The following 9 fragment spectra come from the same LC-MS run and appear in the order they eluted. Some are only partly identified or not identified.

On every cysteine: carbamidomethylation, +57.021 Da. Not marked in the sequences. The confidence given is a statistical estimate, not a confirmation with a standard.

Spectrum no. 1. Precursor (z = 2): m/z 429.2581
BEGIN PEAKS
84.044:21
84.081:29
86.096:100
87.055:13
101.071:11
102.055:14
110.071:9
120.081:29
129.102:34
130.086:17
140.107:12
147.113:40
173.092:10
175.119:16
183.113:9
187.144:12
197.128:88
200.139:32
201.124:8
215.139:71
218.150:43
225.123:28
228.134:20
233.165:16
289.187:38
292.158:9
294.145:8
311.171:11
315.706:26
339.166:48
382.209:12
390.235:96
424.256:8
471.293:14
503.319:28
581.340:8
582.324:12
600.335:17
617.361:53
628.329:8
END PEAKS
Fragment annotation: no ion series assigned
Plausible peptides: unidentified

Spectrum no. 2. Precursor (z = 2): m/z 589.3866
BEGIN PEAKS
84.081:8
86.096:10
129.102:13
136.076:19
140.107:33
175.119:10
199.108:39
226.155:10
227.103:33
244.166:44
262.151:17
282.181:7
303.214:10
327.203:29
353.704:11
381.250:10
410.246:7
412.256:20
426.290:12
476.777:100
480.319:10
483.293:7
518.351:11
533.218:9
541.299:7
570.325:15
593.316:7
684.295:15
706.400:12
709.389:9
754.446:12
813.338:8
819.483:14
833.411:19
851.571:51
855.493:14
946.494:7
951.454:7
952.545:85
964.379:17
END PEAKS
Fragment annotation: {"244.166": "y2 +PK", "851.571": "y7", "426.290": "y7++", "518.351": "y8++ +K(prop)", "327.203": "b3 +AAK(prop)", "129.102": "y1-H2O", "226.155": "y2-H2O", "84.081": "Imm-K-NH3"}
Plausible peptides:
1. AAK(prop)PK(prop)VVKPK [35%]

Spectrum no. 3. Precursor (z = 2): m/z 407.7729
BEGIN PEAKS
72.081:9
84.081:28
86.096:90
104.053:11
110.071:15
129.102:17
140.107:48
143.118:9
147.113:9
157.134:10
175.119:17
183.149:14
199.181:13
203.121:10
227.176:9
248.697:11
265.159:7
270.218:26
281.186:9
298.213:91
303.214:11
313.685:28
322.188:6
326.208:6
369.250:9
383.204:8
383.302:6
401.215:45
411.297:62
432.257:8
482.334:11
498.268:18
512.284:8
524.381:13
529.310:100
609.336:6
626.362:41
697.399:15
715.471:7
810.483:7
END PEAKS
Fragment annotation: no ion series assigned
Plausible peptides: no confident match

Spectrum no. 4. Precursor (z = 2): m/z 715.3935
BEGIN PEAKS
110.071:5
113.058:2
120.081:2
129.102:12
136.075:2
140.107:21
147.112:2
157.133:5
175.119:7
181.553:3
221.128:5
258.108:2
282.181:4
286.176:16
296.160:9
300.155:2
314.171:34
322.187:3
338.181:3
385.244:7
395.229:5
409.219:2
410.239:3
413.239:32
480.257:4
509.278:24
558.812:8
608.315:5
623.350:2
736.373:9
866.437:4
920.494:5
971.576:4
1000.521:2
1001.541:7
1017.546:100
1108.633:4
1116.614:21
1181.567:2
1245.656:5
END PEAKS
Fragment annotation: {"175.119": "y1 +R", "338.181": "y2 +Y", "409.219": "y3 +A", "480.257": "y4 +A", "608.315": "y5 +Q", "736.373": "y6 +Q", "920.494": "y7 +K(prop)", "1017.546": "y8 +P", "509.278": "y8++", "1116.614": "y9 +V", "558.812": "y9++", "1245.656": "y10 +E", "314.171": "b2 +K(prop)E", "413.239": "b3 +V", "1000.521": "y8-NH3", "296.160": "b2-H2O", "395.229": "b3-H2O", "157.133": "a1", "286.176": "a2", "385.244": "a3", "282.181": "internal-PK(prop)", "410.239": "internal-PK(prop)Q", "136.075": "Imm-Y"}
Plausible peptides:
1. K(prop)EVPK(prop)QQAAYR [80%]
2. (prop)-KEVPK(prop)QQAAYR [10%]
Protein: Protein RCC2 (RCC2, Q9P258)

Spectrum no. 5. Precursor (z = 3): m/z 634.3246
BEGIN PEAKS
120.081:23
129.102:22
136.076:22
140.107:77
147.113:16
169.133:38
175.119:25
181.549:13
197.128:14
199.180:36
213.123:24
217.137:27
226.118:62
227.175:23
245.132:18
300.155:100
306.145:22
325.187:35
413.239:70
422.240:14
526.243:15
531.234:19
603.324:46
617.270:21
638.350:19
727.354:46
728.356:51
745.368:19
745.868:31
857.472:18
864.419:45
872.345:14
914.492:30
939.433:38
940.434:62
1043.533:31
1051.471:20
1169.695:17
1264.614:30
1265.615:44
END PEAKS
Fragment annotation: {"147.113": "y1 +K", "531.234": "y4 +SHC", "727.354": "y6 +PV", "939.433": "y8 +PD", "300.155": "b2 +DK(prop)", "413.239": "b3 +L", "638.350": "b5 +PQ", "129.102": "y1-H2O", "325.187": "internal-QPV", "422.240": "internal-PQPV"}
Plausible peptides:
1. DK(prop)LPQPVQPDPVSHCK [40%]

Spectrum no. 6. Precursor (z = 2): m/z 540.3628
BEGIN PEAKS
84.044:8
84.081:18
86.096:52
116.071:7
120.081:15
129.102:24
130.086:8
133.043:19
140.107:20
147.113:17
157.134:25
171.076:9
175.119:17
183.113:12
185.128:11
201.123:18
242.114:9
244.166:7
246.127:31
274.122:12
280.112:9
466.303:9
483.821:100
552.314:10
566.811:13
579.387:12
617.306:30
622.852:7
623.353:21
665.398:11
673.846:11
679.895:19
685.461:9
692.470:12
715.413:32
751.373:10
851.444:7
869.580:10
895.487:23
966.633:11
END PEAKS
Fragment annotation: {"147.113": "y1 +K", "685.461": "y5", "869.580": "y6 +K(prop)", "966.633": "y7 +P", "483.821": "y7++", "579.387": "b4", "692.470": "b5 +L", "129.102": "y1-H2O", "130.086": "y1-NH3", "466.303": "internal-PK(prop)K(prop)", "84.044": "Imm-Q-NH3", "84.081": "Imm-K-NH3", "86.096": "Imm-L/I"}
Plausible peptides:
1. IPK(prop)K(prop)LLQK [90%]
Chemical formula: C52H94N12O12
Protein: Leucine-rich PPR motif-containing protein, mitochondrial (LRPPRC, P42704)

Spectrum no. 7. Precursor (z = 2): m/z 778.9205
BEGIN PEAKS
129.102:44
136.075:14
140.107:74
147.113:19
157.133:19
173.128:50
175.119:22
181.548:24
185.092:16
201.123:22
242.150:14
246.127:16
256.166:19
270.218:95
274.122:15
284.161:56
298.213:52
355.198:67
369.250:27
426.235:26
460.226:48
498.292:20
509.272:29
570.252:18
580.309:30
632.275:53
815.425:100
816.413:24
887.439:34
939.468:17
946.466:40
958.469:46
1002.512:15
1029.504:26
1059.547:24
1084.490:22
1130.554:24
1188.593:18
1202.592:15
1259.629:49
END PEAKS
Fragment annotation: {"147.113": "y1 +K", "815.425": "y9", "946.466": "y10 +M", "1059.547": "y11 +L", "1188.593": "y12 +E", "1259.629": "y13 +A", "298.213": "b2 +K(prop)I", "369.250": "b3 +A", "498.292": "b4 +E", "129.102": "y1-H2O", "157.133": "a1", "270.218": "a2"}
Plausible peptides:
1. K(prop)IAELMPGASGAEVK [40%]

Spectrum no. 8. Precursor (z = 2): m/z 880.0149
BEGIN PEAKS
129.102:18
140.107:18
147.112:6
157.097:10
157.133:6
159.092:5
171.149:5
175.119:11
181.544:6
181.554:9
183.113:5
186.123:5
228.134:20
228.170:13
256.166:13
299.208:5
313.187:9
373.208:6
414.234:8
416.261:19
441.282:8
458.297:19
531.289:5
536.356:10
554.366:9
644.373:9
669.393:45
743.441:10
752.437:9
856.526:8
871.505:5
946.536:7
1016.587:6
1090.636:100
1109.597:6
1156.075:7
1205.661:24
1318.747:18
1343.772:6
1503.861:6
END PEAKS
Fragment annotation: {"175.119": "y1 +R", "416.261": "y3 +QL", "531.289": "y4 +D", "644.373": "y5 +L", "743.441": "y6 +V", "856.526": "y7 +L", "1090.636": "y9 +PH", "1205.661": "y10 +D", "1318.747": "y11 +L", "1503.861": "y13 +GK", "752.437": "y13++", "256.166": "b2 +K(prop)A", "313.187": "b3 +G", "441.282": "b4 +K", "554.366": "b5 +L", "669.393": "b6 +D", "1016.587": "b9 +PHL", "1343.772": "b12 +VLD", "536.356": "b5-H2O", "157.133": "a1", "228.170": "a2", "871.505": "p-NH3++", "186.123": "internal-GK", "299.208": "internal-GKL", "414.234": "internal-GKLD"}
Plausible peptides:
1. K(prop)AGKLDPHLVLDQLR [65%]
2. (prop)-KAGKLDPHLVLDQLR [10%]

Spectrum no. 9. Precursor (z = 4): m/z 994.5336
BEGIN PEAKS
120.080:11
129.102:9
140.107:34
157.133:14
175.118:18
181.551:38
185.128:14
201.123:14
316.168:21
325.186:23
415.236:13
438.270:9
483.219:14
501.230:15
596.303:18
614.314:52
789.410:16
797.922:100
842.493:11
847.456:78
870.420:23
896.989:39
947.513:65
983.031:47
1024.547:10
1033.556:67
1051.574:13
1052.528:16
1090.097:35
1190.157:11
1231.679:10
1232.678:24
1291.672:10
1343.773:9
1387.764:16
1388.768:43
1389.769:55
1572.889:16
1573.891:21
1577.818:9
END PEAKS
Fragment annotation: {"175.118": "y1 +R", "842.493": "y6", "797.922": "y13++", "847.456": "y14++ +V", "896.989": "y15++ +V", "947.513": "y16++ +T", "983.031": "y17++ +A", "1033.556": "y18++ +T", "1090.097": "y19++ +L", "1190.157": "y21++ +SL", "501.230": "b6", "614.314": "b7 +I", "1051.574": "b11", "1577.818": "y13-NH3", "789.410": "y13-NH3++", "1024.547": "y18-H2O++", "483.219": "b6-H2O", "596.303": "b7-H2O", "129.102": "a2", "201.123": "internal-IS", "325.186": "internal-PIN", "438.270": "internal-IPIN"}
Plausible peptides:
1. VGSAADIPINISETDLSLLTATVVPPSGREEPCLLK(prop)R [40%]

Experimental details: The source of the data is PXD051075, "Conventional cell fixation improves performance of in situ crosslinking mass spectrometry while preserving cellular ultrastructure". The study's record names Escherichia coli and Homo sapiens. Sample details: strain: A549; material: cells; treatment: 4% formaldehyde fixation; dose: 1 mM labeling reagent; time: 30 min labeling; medium: Ham's F-12K with 10% FBS. Peptides were produced with trypsin as the protease. The fragmentation method was HCD, and the measurements were made on Orbitrap Eclipse.